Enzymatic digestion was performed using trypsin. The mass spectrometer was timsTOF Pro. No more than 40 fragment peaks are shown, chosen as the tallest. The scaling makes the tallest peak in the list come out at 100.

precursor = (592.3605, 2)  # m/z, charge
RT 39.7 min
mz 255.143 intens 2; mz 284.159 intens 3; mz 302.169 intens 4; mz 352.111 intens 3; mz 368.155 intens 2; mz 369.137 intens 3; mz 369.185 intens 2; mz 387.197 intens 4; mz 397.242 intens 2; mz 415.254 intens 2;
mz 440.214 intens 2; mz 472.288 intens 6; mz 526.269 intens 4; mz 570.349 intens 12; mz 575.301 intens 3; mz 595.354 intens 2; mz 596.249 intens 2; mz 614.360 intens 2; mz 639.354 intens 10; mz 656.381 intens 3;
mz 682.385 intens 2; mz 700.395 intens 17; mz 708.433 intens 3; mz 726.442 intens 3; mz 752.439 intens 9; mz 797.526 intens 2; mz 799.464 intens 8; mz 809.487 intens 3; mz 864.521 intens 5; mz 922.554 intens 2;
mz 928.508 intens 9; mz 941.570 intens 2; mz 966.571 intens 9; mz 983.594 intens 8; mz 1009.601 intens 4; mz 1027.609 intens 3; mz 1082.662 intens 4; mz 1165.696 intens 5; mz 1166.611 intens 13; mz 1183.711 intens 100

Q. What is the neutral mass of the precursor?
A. Neutral mass = 2 × (m/z − 1.00728) = 1182.706 Da.

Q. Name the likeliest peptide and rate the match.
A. TVTLLIRPDR (very strong, 99%)

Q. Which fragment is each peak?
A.
| m/z | ion |
|---|---|
| 387.197 | y3 |
| 656.381 | y5 |
| 983.594 | y8 |
| 1082.662 | y9 |
| 302.169 | b3 |
| 415.254 | b4 |
| 797.526 | b7 |
| 1009.601 | b9 |
| 369.185 | y3-18 |
| 526.269 | y4-17 |
| 639.354 | y5-17 |
| 752.439 | y6-17 |
| 966.571 | y8-17 |
| 284.159 | b3-18 |
| 397.242 | b4-18 |
| 1183.711 | precursor |
Likely co-fragmented peptide: QQEVEVSLPR/2 at m/z 592.82, with y4 472.288, y6 700.395, y7 799.464, y8 928.508